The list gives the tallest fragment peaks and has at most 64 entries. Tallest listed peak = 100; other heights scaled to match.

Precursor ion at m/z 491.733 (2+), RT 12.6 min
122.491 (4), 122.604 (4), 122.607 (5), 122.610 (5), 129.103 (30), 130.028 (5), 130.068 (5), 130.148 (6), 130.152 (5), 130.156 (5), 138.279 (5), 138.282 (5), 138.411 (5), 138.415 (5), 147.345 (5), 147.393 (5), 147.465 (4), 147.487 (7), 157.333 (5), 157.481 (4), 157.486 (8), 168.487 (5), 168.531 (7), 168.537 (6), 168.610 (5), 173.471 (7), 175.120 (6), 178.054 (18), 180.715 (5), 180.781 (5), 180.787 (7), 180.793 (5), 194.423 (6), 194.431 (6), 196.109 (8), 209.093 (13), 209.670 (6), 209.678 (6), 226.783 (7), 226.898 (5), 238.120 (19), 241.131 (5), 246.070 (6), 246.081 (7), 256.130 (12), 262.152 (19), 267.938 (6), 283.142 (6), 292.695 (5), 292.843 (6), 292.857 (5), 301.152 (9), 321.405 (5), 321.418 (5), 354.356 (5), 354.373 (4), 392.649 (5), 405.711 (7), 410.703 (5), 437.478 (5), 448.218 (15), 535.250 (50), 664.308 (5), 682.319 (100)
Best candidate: (cam)-DKFSGESR, probability 85%; or anything else, probability 15%
Calculated monoisotopic mass: 981.4516 Da
Bonds covered: 6 of 7
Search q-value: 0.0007
Organism: Kuenenia stuttgartiensis
Measured neutral mass: 981.451 Da
Order not fixed by the main ion series: G5-E6
Peak annotations: 175.12 = y1, 262.15 = y2, 283.14 = b2-H2O, 301.15 = b2, 405.71 = y7²⁺, 448.22 = b3, 535.25 = b4, 664.31 = y6-H2O, 682.32 = y6

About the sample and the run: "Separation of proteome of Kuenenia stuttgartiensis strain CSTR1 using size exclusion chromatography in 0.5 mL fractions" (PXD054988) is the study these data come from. organism=Candidatus Kuenenia stuttgartensis. Experimental condition: run type: fraction series; strain: CSTR1; material: cell extract; extract: size exclusion fraction F4 (0.5 mL); fraction: F4. The protease here was trypsin. Spectra were recorded on Orbitrap Fusion using HCD fragmentation.